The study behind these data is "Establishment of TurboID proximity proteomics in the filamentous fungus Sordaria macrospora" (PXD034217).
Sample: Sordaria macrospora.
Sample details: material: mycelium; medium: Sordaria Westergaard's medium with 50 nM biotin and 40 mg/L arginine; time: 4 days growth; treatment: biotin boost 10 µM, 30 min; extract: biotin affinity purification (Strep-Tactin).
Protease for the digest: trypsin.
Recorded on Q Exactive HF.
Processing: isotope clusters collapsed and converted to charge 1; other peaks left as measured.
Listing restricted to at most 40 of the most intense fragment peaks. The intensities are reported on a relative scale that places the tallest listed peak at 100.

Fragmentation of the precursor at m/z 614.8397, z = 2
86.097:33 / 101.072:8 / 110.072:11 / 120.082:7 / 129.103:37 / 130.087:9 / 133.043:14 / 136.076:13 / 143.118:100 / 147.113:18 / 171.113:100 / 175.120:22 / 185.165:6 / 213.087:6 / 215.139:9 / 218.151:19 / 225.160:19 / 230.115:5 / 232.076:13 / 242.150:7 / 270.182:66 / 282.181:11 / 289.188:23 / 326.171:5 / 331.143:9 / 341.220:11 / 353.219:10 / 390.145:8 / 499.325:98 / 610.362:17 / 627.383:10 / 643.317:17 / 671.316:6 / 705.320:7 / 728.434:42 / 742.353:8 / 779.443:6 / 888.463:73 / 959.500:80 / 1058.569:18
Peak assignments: b2 (171.113); a2 (143.118); y5 (499.325); y9 (959.500); y8 (888.463); b3 (270.182); y7 (728.434); y1-H2O (129.103); imm. L/I (86.097); y3 (289.188); y2 (218.151); y1 (147.113); y10 (1058.569); y6-NH3 (610.362); imm. C(cam) (133.043); int. AC(cam) (232.076); int. PLA (282.181); b4 (341.220); int. PLAA (353.219); y6 (627.383); int. VAC(cam) (331.143); y1-NH3 (130.087); imm. Q (101.072); int. C(cam)TQ (390.145); int. TQ (230.115)
Possible peptides: {"GIVAC(cam)TQPLAAK": "high, 99%"}
Formula: C53H93N15O16S
Precursor error: +0.2 ppm
Matched intensity: 85%
Bond coverage: 9 of 11
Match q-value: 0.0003
Measured neutral mass: 1227.665 Da
Order not fixed by the main ion series: G1-I2, P8-L9